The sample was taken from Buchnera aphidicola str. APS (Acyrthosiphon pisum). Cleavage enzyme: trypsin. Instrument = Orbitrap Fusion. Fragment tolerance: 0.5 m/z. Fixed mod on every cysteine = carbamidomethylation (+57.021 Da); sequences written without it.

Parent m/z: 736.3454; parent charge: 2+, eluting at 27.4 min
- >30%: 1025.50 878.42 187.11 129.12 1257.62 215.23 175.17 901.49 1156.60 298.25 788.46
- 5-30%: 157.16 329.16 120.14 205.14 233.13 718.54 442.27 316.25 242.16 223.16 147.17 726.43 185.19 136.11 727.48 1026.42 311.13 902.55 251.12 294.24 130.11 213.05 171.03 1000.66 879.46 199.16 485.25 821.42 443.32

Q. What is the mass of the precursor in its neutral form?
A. By the relation M = (m/z − 1.00728) × 2, M is 1470.676 Da.

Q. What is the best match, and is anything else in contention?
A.
1. TLTMFGNNTESTR (99%)

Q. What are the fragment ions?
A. 120.14 imm(F); 157.16 y1-H2O; 175.17 y1; 187.11 a2; 215.23 b2; 298.25 b3-H2O; 316.25 b3; 821.42 y7; 878.42 y8; 879.46 b8; 1025.50 y9; 1026.42 y9 isotope; 1156.60 y10; 1257.62 y11

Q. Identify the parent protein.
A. Probable protease SohB (sohB, P57370), residues 221 to 233.